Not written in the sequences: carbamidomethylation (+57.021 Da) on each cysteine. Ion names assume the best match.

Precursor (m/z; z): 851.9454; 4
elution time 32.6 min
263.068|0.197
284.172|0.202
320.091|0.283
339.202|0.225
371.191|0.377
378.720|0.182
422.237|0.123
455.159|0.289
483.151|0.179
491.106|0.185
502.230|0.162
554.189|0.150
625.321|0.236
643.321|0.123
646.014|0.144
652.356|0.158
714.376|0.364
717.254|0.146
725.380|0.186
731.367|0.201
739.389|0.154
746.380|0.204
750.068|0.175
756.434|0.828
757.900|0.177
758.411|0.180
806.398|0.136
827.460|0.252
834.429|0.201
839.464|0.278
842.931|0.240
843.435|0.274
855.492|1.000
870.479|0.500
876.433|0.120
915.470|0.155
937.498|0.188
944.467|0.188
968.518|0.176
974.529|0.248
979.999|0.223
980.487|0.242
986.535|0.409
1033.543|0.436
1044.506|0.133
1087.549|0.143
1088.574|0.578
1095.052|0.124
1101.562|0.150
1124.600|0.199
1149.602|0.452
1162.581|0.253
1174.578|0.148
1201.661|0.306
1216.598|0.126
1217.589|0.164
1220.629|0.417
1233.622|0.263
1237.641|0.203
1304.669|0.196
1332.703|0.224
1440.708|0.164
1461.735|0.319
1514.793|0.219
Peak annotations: PLQ internal 339.20; y7++ 378.72; y7+ 756.43; b15++ 757.90; y8+ 870.48; b19-H2O++ 968.52; y9+ 1033.54; y10+ 1162.58; y11-NH3+ 1216.60; y11+ 1233.62; y12+ 1304.67; b15+ 1514.79
Plausible peptides:
- FSATDGAVLQRPATVPLQTFAAEYNPNTGVLR [weak]
Observed mass: 3403.752 Da

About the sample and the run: The sample is from Myxococcus xanthus. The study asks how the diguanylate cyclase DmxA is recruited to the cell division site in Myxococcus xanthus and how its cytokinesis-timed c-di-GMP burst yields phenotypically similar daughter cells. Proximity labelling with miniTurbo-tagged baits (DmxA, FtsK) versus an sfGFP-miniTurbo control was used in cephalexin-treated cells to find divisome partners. Cells with biotin 100 µM and cephalexin 35 µg/ml for 4 h; RIPA lysis, streptavidin bead enrichment, on-bead trypsin digest, C18 desalting; nanoLC C18 40 min gradient, Orbitrap Exploris 480, data-dependent acquisition. Sample conditions: material: cells; treatment: biotin 100 µM and cephalexin 35 µg/ml; time: 4 h; medium: 1% CTT liquid medium; extract: streptavidin enrichment of biotinylated proteins, on-bead tryptic digest. Digested with trypsin. MS2 spectra: HCD, acquired on Orbitrap Exploris 480.